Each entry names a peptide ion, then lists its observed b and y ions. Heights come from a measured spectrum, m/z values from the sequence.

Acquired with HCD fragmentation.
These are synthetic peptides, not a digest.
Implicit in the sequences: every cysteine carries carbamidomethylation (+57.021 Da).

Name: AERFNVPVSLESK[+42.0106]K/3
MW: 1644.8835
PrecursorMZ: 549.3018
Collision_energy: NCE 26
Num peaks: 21
147.113 2 y1
309.653 6 b5²⁺
317.218 3 y2
323.692 4 y5²⁺
359.188 12 b6²⁺
367.208 5 y6²⁺
404.250 16 y3
407.714 53 b7²⁺
457.248 10 b8²⁺
465.269 80 y8²⁺
500.764 4 b9²⁺
514.803 1 y9²⁺
533.293 31 y4
618.299 30 b5
646.377 17 y5
717.368 96 b6
733.409 100 y6
832.477 24 y7
913.489 12 b8
929.530 48 y8
1000.521 8 b9

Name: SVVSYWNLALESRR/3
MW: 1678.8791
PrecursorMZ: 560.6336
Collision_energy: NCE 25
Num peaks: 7
187.108 27 b2
286.176 4 b3
479.775 2 y8²⁺
572.815 9 y9²⁺
654.346 13 y10²⁺
697.862 57 y11²⁺
747.397 100 y12²⁺

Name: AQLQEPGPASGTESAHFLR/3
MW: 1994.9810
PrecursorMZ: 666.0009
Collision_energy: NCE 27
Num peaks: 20
175.119 2 y1
200.103 26 b2
313.187 7 b3
435.271 2 y3
441.246 3 b4
552.775 1 y10²⁺
570.288 8 b5
572.330 2 y4
636.820 8 y12²⁺
665.331 7 y13²⁺
713.857 100 y14²⁺
730.399 2 y6
778.379 10 y15²⁺
842.408 6 y16²⁺
859.442 2 y7
898.950 14 y17²⁺
960.490 1 y8
1017.511 4 y9
1104.543 4 y10
1426.707 2 y14

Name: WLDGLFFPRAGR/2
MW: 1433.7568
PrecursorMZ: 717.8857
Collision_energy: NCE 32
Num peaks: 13
175.119 5 y1
300.171 5 b2
303.178 2 y3
425.738 2 y7²⁺
472.219 2 b4
510.791 100 y9²⁺
556.331 8 y5
568.304 5 y10²⁺
624.846 8 y11²⁺
703.400 5 y6
850.468 8 y7
1020.574 5 y9
1135.601 5 y10

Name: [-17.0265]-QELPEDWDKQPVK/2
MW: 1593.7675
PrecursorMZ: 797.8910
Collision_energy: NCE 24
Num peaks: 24
147.113 10 y1
343.234 22 y3
354.166 2 b3
450.751 2 y7²⁺
451.219 1 b4
471.293 4 y4
508.264 3 y8²⁺
580.261 3 b5
599.388 18 y5
621.312 100 y10²⁺
626.778 1 b10²⁺
675.304 2 b11²⁺
677.854 18 y11²⁺
695.288 5 b6
714.414 7 y6
881.368 4 b7
900.494 12 y7
996.395 2 b8
1015.521 10 y8
1124.490 1 b9
1144.563 4 y9
1241.616 9 y10
1252.548 13 b10
1448.669 5 b12

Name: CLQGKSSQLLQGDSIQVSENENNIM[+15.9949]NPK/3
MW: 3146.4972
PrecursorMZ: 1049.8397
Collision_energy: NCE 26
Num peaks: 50
147.113 1 y1
244.166 33 y2
274.122 15 b2
358.208 26 y3
402.181 17 b3
445.213 6 b8²⁺
459.202 4 b4
488.232 2 y8²⁺
501.755 9 b9²⁺
505.244 34 y4
558.298 9 b10²⁺
587.297 10 b5
618.328 14 y5
622.327 15 b11²⁺
650.838 5 b12²⁺
653.291 3 y11²⁺
674.329 6 b6
702.825 2 y12²⁺
708.351 13 b13²⁺
732.371 15 y6
751.867 19 b14²⁺
761.361 6 b7
766.854 10 y13²⁺
808.409 10 b15²⁺
823.396 2 y14²⁺
846.414 29 y7
872.438 20 b16²⁺
889.420 19 b8
921.973 25 b17²⁺
975.456 20 y8
1002.504 32 b9
1016.966 3 y18²⁺
1073.508 5 y19²⁺
1089.499 36 y9
1115.588 41 b10
1218.542 22 y10
1243.646 28 b11
1300.668 6 b12
1305.574 100 y11
1373.669 6 y25²⁺
1404.642 42 y12
1415.695 11 b13
1452.677 3 b26²⁺
1502.727 3 b14
1532.701 30 y13
1615.811 12 b15
1732.817 3 y15
1743.869 5 b16
1842.938 3 b17
1904.865 2 y17

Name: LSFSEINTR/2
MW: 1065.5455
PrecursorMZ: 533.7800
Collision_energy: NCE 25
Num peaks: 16
175.119 2 y1
201.123 49 b2
276.167 4 y2
348.192 3 b3
360.188 2 y6²⁺
390.210 22 y3
433.722 62 y7²⁺
435.224 5 b4
477.238 7 y8²⁺
503.294 38 y4
564.266 5 b5
632.336 42 y5
677.350 1 b6
719.368 99 y6
866.437 100 y7
953.469 56 y8

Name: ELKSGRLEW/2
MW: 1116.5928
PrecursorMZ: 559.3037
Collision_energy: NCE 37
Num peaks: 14
205.097 8 y1
243.134 3 b2
336.195 3 b6²⁺
438.240 12 y7²⁺
457.259 7 b8²⁺
494.782 1 y8²⁺
603.325 2 y4
660.346 21 y5
671.383 6 b6
747.378 100 y6
784.468 1 b7
875.473 36 y7
913.510 3 b8
988.557 1 y8

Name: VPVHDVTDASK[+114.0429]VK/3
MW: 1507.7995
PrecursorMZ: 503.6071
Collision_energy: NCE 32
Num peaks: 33
147.113 17 y1
197.128 13 b2
217.132 1 b4²⁺
246.181 29 y2
274.645 21 b5²⁺
288.179 3 y4²⁺
296.197 2 b3
323.698 5 y5²⁺
324.179 7 b6²⁺
374.703 4 b7²⁺
381.211 2 y6²⁺
431.735 3 y7²⁺
432.217 17 b8²⁺
433.256 8 b4
488.319 38 y3
548.283 76 b5
575.351 100 y4
607.312 80 y10²⁺
632.320 6 b11²⁺
646.388 69 y5
647.351 34 b6
656.846 13 y11²⁺
705.373 65 y12²⁺
748.399 6 b7
761.415 67 y6
862.463 43 y7
863.426 36 b8
934.463 7 b9
961.531 13 y8
1021.495 3 b10
1076.558 22 y9
1213.617 6 y10
1263.633 1 b11

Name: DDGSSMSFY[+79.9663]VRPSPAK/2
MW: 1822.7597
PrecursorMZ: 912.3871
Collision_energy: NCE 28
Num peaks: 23
147.113 16 y1
231.061 21 b2
288.083 20 b3
315.203 32 y3
375.115 15 b4
462.147 15 b5
499.287 21 y5
593.187 7 b6
616.297 27 y10²⁺
655.389 39 y6
680.219 5 b7
681.817 31 y11²⁺
725.333 26 y12²⁺
754.457 34 y7
768.849 9 y13²⁺
797.360 58 y14²⁺
854.874 30 y15²⁺
997.487 58 y8
1144.555 60 y9
1231.587 100 y10
1325.487 7 b11
1362.628 24 y11
1449.660 18 y12

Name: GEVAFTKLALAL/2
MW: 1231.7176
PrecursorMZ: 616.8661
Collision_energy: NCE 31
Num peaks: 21
132.102 68 y1
187.071 100 b2
203.139 87 y2
286.140 98 b3
316.223 6 y3
357.177 33 b4
459.258 7 b9²⁺
500.344 3 y5
504.245 8 b5
515.800 5 b10²⁺
605.293 12 b6
628.439 15 y6
729.487 39 y7
733.388 4 b7
846.472 18 b8
876.555 50 y8
917.509 56 b9
947.592 38 y9
1030.593 36 b10
1046.661 6 y10
1101.630 13 b11

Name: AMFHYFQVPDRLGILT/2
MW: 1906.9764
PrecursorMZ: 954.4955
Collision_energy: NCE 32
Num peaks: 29
120.066 1 y1
203.085 13 b2
233.150 5 y2
350.153 4 b3
487.212 68 b4
650.276 50 b5
672.440 27 y6
696.830 6 b11²⁺
753.372 3 b12²⁺
779.922 25 y13²⁺
781.882 19 b13²⁺
787.467 3 y7
797.344 19 b6
838.424 21 b14²⁺
853.457 7 y14²⁺
884.520 100 y8
894.966 11 b15²⁺
918.977 1 y15²⁺
925.403 22 b7
983.588 33 y9
1024.471 23 b8
1111.647 34 y10
1236.551 1 b10
1258.715 87 y11
1421.779 71 y12
1558.838 9 y13
1562.757 2 b13
1675.841 1 b14
1705.906 2 y14

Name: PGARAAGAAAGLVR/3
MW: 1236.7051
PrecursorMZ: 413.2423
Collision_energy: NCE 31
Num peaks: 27
155.081 3 b2
175.119 22 y1
227.132 1 b5²⁺
258.169 2 y5²⁺
262.651 4 b6²⁺
274.187 10 y2
291.161 8 b7²⁺
326.680 14 b8²⁺
362.198 9 b9²⁺
382.220 3 b4
387.271 9 y3
444.293 70 y4
453.257 2 b5
506.804 1 y11²⁺
515.330 59 y5
524.294 3 b6
542.323 10 y12²⁺
570.833 100 y13²⁺
581.315 28 b7
586.367 25 y6
652.353 48 b8
657.404 4 y7
714.426 7 y8
723.390 25 b9
785.463 4 y9
851.448 4 b11
856.500 4 y10

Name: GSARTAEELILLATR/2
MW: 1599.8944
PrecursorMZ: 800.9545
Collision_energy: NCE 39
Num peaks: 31
145.061 11 b2
175.119 100 y1
216.098 2 b3
276.167 16 y2
337.167 7 b7²⁺
347.204 23 y3
372.199 31 b4
401.688 11 b8²⁺
458.230 23 b9²⁺
460.288 21 y4
473.247 5 b5
514.772 10 b10²⁺
571.314 3 b11²⁺
573.372 26 y5
673.326 17 b7
686.456 20 y6
693.409 5 y12²⁺
728.928 6 y13²⁺
772.444 1 y14²⁺
799.540 29 y7
802.369 49 b8
915.453 57 b9
928.583 29 y8
1028.537 47 b10
1057.625 27 y9
1128.662 36 y10
1141.621 28 b11
1229.710 41 y11
1254.705 8 b12
1325.742 7 b13
1426.790 3 b14